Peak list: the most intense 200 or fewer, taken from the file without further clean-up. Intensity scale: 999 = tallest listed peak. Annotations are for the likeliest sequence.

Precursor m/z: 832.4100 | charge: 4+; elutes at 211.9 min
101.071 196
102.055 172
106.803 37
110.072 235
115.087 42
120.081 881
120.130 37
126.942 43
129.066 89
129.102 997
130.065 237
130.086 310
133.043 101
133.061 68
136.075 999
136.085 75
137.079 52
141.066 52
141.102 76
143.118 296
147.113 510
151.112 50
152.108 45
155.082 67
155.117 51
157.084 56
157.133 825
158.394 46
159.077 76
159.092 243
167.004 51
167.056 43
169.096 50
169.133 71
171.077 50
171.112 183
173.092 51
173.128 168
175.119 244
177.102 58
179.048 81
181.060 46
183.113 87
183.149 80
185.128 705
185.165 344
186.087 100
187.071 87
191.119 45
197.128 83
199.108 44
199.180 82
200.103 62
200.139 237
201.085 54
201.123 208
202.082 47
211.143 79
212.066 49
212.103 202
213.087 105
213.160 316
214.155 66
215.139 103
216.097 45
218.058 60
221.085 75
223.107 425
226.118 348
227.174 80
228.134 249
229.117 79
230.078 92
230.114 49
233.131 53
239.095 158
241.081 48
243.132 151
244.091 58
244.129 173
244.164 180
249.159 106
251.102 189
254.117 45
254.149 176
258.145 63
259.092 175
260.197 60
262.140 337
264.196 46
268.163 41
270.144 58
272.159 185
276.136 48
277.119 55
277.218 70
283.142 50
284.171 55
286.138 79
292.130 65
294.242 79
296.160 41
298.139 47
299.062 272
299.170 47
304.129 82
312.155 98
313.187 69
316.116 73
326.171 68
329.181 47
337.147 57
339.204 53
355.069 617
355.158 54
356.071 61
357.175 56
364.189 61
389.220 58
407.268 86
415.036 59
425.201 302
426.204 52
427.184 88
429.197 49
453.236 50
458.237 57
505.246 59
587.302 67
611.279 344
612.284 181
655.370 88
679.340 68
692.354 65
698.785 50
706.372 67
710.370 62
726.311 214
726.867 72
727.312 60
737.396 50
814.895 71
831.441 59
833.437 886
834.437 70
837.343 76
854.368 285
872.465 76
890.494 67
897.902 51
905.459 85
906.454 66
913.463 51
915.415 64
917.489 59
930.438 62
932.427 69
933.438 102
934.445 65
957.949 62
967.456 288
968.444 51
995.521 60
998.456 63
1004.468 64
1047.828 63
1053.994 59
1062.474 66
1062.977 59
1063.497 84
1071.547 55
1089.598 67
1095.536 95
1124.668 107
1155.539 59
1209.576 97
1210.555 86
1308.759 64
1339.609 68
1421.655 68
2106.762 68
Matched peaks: 147.113 = y_1 +K, 262.140 = y_2 +D, 425.201 = y_3 +Y, 611.279 = y_4 +W, 726.311 = y_5 +D, 854.368 = y_6 +Q, 967.456 = y_7 +I, 1095.536 = y_8 +K, 1209.576 = y_9 +N, 897.902 = y_14(2+), 933.438 = y_15(2+) +A, 1062.474 = y_17(2+) +EE, 1047.828 = y_26(3+), 185.128 = b_2 +LA, 272.159 = b_3 +S, 890.494 = b_8, 1089.598 = b_10 +QA, 129.102 = y_1-H2O, 130.086 = y_1-NH3, 244.129 = y_2-H2O, 837.343 = y_6-NH3, 254.149 = b_3-H2O, 814.895 = b_15-NH3(2+), 157.133 = a_2, 244.164 = a_3, 299.170 = int. VQA, 313.187 = int. QAL, 357.175 = int. LEN, 364.189 = int. SYL, 101.071 = immonium Q, 102.055 = immonium E, 136.075 = immonium Y, 159.092 = immonium W, 137.079 = immonium Y 13C, 426.204 = y_3 13C, 612.284 = y_4 13C, 727.312 = y_5 13C, 1062.977 = y_17(2+) 13C
Top hit: LASYLDKVQALEEANNDLENKIQDWYDK selected as M+1
How sure: probable
Lower-ranked matches: none in contention
Modified residues: none | Molecular formula: C147H225N37O51 | Monoisotopic mass: 3324.6150 Da | Intensity explained: 37% | Cleavages seen: 16 of 27

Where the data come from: The sample under study is from Homo sapiens. Sample conditions: material: peripheral blood mononuclear cells; treatment: untreated control; extract: cytoplasmic proteins; method: LC-MS/MS, Q Exactive. Digestion: trypsin. Ion dissociation was performed by HCD.